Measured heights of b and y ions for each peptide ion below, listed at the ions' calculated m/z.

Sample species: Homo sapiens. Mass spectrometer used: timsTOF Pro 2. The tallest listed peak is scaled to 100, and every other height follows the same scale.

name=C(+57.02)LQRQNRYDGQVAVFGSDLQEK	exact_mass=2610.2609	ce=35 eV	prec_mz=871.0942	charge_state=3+
| Mass | Rel. Int. (%) | label |
| :--- | :--- | :--- |
| 402.181 | 49 | b3+ |
| 517.298 | 70 | y4+ |
| 558.282 | 51 | b4+ |
| 617.791 | 55 | b9++ |
| 844.918 | 43 | b14++ |
| 918.452 | 49 | b15++ |
| 923.447 | 14 | y8+ |
| 1047.992 | 48 | b18++ |
| 1169.580 | 100 | y20++ |
| 1291.596 | 7 | b10+ |

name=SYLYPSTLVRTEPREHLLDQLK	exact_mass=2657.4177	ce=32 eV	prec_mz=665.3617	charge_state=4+
| Mass | Rel. Int. (%) | label |
| :--- | :--- | :--- |
| 251.103 | 48 | b2+ |
| 260.197 | 47 | y2+ |
| 364.187 | 54 | b3+ |
| 503.282 | 44 | y4+ |
| 527.250 | 21 | b4+ |
| 616.366 | 16 | y5+ |
| 624.857 | 100 | y10++ |
| 729.451 | 25 | y6+ |
| 866.509 | 39 | y7+ |
| 1066.595 | 49 | y18++ |
| 1148.126 | 59 | y19++ |

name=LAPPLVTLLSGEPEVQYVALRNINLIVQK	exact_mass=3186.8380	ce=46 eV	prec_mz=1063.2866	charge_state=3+
| Mass | Rel. Int. (%) | label |
| :--- | :--- | :--- |
| 492.318 | 38 | b5+ |
| 591.386 | 69 | b6+ |
| 692.434 | 66 | b7+ |
| 805.518 | 20 | b8+ |
| 918.602 | 64 | b9+ |
| 999.081 | 74 | y17++ |
| 1005.634 | 50 | b10+ |
| 1062.656 | 40 | b11+ |
| 1063.602 | 28 | y18++ |
| 1092.113 | 100 | y19++ |
| 1097.679 | 49 | y9+ |
| 1135.629 | 70 | y20++ |
| 1192.171 | 68 | y21++ |
| 1248.713 | 51 | y22++ |
| 1299.237 | 97 | y23++ |
| 1380.869 | 69 | y12+ |
| 1453.839 | 57 | y26++ |
| 1457.344 | 75 | b27++ |

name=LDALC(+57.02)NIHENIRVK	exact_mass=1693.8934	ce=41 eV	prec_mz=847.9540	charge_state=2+
| Mass | Rel. Int. (%) | label |
| :--- | :--- | :--- |
| 573.270 | 55 | b5+ |
| 629.409 | 26 | y5+ |
| 687.313 | 63 | b6+ |
| 758.452 | 45 | y6+ |
| 800.397 | 89 | b7+ |
| 895.511 | 100 | y7+ |
| 1008.595 | 15 | y8+ |
| 1066.499 | 20 | b9+ |
| 1122.638 | 50 | y9+ |
| 1282.668 | 67 | y10+ |
| 1293.626 | 20 | b11+ |

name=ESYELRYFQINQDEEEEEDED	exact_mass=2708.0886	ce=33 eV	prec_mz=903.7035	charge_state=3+
| Mass | Rel. Int. (%) | label |
| :--- | :--- | :--- |
| 263.087 | 62 | y2+ |
| 378.114 | 98 | y3+ |
| 380.145 | 23 | b3+ |
| 507.157 | 100 | y4+ |
| 509.188 | 48 | b4+ |
| 544.756 | 47 | b8++ |
| 608.785 | 60 | b9++ |
| 622.272 | 47 | b5+ |
| 636.200 | 52 | y5+ |
| 665.327 | 69 | b10++ |
| 722.349 | 64 | b11++ |
| 765.242 | 63 | y6+ |
| 778.373 | 21 | b6+ |
| 786.378 | 37 | b12++ |
| 843.892 | 26 | b13++ |
| 894.285 | 40 | y7+ |
| 908.413 | 51 | b14++ |
| 941.436 | 5 | b7+ |
| 972.934 | 67 | b15++ |
| 1037.455 | 77 | b16++ |
| 1088.505 | 48 | b8+ |
| 1100.961 | 63 | y17++ |
| 1101.977 | 74 | b17++ |
| 1138.354 | 25 | y9+ |
| 1166.498 | 95 | b18++ |
| 1216.563 | 27 | b9+ |
| 1224.011 | 54 | b19++ |
| 1266.413 | 33 | y10+ |
| 1288.533 | 37 | b20++ |
| 1329.647 | 36 | b10+ |
| 1380.456 | 29 | y11+ |
| 1443.690 | 31 | b11+ |
| 1493.540 | 37 | y12+ |

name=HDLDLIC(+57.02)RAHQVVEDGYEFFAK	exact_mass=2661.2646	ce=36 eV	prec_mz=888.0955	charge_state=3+
| Mass | Rel. Int. (%) | label |
| :--- | :--- | :--- |
| 218.150 | 56 | y2+ |
| 253.093 | 50 | b2+ |
| 365.218 | 6 | y3+ |
| 366.177 | 67 | b3+ |
| 481.204 | 30 | b4+ |
| 512.287 | 60 | y4+ |
| 616.304 | 91 | b10++ |
| 680.333 | 92 | b11++ |
| 707.372 | 62 | b6+ |
| 716.343 | 62 | y12++ |
| 729.867 | 89 | b12++ |
| 779.401 | 89 | b13++ |
| 784.873 | 80 | y13++ |
| 804.393 | 88 | y6+ |
| 843.923 | 62 | b14++ |
| 861.414 | 75 | y7+ |
| 901.436 | 92 | b15++ |
| 976.441 | 52 | y8+ |
| 978.457 | 72 | y16++ |
| 1034.999 | 22 | y17++ |
| 1076.000 | 66 | b18++ |
| 1091.541 | 73 | y18++ |
| 1105.484 | 47 | y9+ |
| 1149.055 | 100 | y19++ |
| 1149.534 | 92 | b19++ |
| 1204.552 | 43 | y10+ |
| 1205.597 | 53 | y20++ |
| 1223.068 | 56 | b20++ |
| 1258.587 | 45 | b21++ |
| 1263.110 | 80 | y21++ |
| 1303.620 | 50 | y11+ |
| 1359.659 | 40 | b11+ |
| 1431.679 | 35 | y12+ |

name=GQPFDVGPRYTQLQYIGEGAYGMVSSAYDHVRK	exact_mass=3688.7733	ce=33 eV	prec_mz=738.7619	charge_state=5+
| Mass | Rel. Int. (%) | label |
| :--- | :--- | :--- |
| 303.214 | 42 | y2+ |
| 402.282 | 35 | y3+ |
| 531.770 | 40 | y9++ |
| 539.341 | 49 | y4+ |
| 581.304 | 51 | y10++ |
| 609.799 | 42 | b11++ |
| 644.304 | 29 | b6+ |
| 646.824 | 47 | y11++ |
| 654.368 | 16 | y5+ |
| 673.828 | 30 | b12++ |
| 675.335 | 40 | y12++ |
| 756.867 | 51 | y13++ |
| 792.385 | 35 | y14++ |
| 794.399 | 46 | b14++ |
| 817.432 | 22 | y6+ |
| 820.896 | 46 | y15++ |
| 875.931 | 52 | b15++ |
| 885.417 | 25 | y16++ |
| 888.469 | 38 | y7+ |
| 913.928 | 100 | y17++ |
| 932.473 | 22 | b16++ |
| 970.470 | 35 | y18++ |
| 975.501 | 36 | y8+ |
| 1052.002 | 41 | y19++ |
| 1054.016 | 48 | b19++ |
| 1062.533 | 34 | y9+ |
| 1116.031 | 27 | y20++ |
| 1117.542 | 28 | b10+ |
| 1161.601 | 22 | y10+ |
| 1172.573 | 50 | y21++ |
| 1292.642 | 27 | y11+ |
| 1349.663 | 26 | y12+ |
| 1583.764 | 37 | y14+ |
| 1587.791 | 4 | b14+ |

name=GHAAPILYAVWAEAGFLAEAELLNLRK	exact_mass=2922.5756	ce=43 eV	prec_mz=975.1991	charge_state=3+
| Mass | Rel. Int. (%) | label |
| :--- | :--- | :--- |
| 266.125 | 69 | b3+ |
| 337.162 | 75 | b4+ |
| 530.341 | 78 | y4+ |
| 547.299 | 44 | b6+ |
| 690.359 | 51 | b13++ |
| 754.388 | 79 | b15++ |
| 772.943 | 57 | y14++ |
| 872.983 | 45 | y16++ |
| 956.589 | 39 | y8+ |
| 993.552 | 76 | b10+ |
| 1051.076 | 100 | y19++ |
| 1085.631 | 18 | y9+ |
| 1156.668 | 28 | y10+ |
| 1189.149 | 30 | y21++ |
| 1294.218 | 48 | y23++ |
| 1365.255 | 53 | y25++ |
| 1673.922 | 7 | y15+ |

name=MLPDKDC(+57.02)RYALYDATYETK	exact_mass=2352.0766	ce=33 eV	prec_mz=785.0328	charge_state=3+
| Mass | Rel. Int. (%) | label |
| :--- | :--- | :--- |
| 245.132 | 39 | b2+ |
| 248.160 | 33 | y2+ |
| 508.736 | 19 | b8++ |
| 540.266 | 12 | y4+ |
| 590.268 | 31 | b9++ |
| 625.786 | 34 | b10++ |
| 641.314 | 17 | y5+ |
| 682.328 | 19 | b11++ |
| 700.333 | 12 | b6+ |
| 712.351 | 17 | y6+ |
| 763.860 | 8 | b12++ |
| 821.374 | 33 | b13++ |
| 827.378 | 22 | y7+ |
| 827.383 | 37 | y13++ |
| 884.896 | 20 | y14++ |
| 948.943 | 23 | y15++ |
| 990.441 | 29 | y8+ |
| 1006.457 | 21 | y16++ |
| 1053.469 | 24 | b17++ |
| 1054.983 | 100 | y17++ |
| 1103.526 | 10 | y9+ |
| 1111.525 | 21 | y18++ |
| 1337.626 | 3 | y11+ |

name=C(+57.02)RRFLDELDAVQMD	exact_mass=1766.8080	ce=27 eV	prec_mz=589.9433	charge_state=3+
| Mass | Rel. Int. (%) | label |
| :--- | :--- | :--- |
| 265.085 | 23 | y2+ |
| 603.290 | 44 | b9++ |
| 638.809 | 36 | b10++ |
| 688.343 | 20 | b11++ |
| 752.372 | 100 | b12++ |

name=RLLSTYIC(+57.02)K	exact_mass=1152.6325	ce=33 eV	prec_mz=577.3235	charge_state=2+
| Mass | Rel. Int. (%) | label |
| :--- | :--- | :--- |
| 307.143 | 100 | y2+ |
| 383.277 | 62 | b3+ |
| 571.356 | 87 | b5+ |
| 684.339 | 35 | y5+ |
| 734.420 | 57 | b6+ |
| 847.504 | 63 | b7+ |
| 884.455 | 23 | y7+ |
| 1007.534 | 30 | b8+ |

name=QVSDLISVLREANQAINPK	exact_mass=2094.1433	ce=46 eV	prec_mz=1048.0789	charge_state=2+
| Mass | Rel. Int. (%) | label |
| :--- | :--- | :--- |
| 358.208 | 97 | y3+ |
| 471.293 | 67 | y4+ |
| 670.388 | 58 | y6+ |
| 784.431 | 96 | y7+ |
| 855.468 | 100 | y8+ |
| 984.511 | 61 | y9+ |
| 1140.612 | 87 | y10+ |
| 1253.696 | 24 | y11+ |
| 1439.797 | 12 | y13+ |

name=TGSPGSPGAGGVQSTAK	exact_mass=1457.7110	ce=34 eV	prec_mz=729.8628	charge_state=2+
| Mass | Rel. Int. (%) | label |
| :--- | :--- | :--- |
| 400.183 | 65 | b5+ |
| 406.230 | 27 | y4+ |
| 487.215 | 100 | b6+ |
| 534.288 | 58 | y5+ |
| 584.267 | 71 | b7+ |
| 690.378 | 51 | y7+ |
| 712.326 | 34 | b9+ |
| 747.400 | 63 | y8+ |
| 818.437 | 32 | y9+ |
| 875.458 | 36 | y10+ |
| 925.437 | 6 | b12+ |
| 972.511 | 37 | y11+ |
| 1059.543 | 92 | y12+ |
| 1312.613 | 44 | b16+ |